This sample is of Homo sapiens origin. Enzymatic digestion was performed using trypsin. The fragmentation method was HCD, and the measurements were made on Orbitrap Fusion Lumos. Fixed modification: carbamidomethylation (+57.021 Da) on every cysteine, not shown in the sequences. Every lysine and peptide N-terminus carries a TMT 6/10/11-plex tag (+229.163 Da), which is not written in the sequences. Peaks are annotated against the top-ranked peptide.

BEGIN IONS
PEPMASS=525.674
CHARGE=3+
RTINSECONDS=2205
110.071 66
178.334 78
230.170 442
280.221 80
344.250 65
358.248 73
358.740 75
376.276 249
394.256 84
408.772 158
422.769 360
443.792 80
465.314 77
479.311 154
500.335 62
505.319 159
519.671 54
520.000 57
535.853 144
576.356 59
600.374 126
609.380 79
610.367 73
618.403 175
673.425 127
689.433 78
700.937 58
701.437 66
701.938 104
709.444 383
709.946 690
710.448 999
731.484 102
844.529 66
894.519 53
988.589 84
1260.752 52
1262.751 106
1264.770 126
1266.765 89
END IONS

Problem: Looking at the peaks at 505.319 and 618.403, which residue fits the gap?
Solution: A residue mass of 113.084, that of leucine or isoleucine (L/I), matches the observed gap of 113.084.

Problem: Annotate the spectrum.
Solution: whole tag 230.17, b2^2 358.25, y1 376.28, b3^2 422.77, b4^2 479.31, y2 505.32, p-18^3 519.67, p-17^3 520.00, b5^2 535.85, b6^2 600.37, y3 618.40, y4 731.48, b3 844.53, y6 988.59

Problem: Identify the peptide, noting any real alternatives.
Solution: KQEILEK
Match confidence: 0.90

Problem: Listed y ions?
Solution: y1, y2, y3, y4 and y6.

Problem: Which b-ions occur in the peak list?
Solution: b2, b3, b4, b5 and b6.

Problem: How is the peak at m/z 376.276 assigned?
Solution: The identity of the m/z 376.276 peak is y1: the last residue (K), charge 1+.

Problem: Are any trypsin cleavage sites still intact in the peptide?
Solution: 1 left uncut: after K1.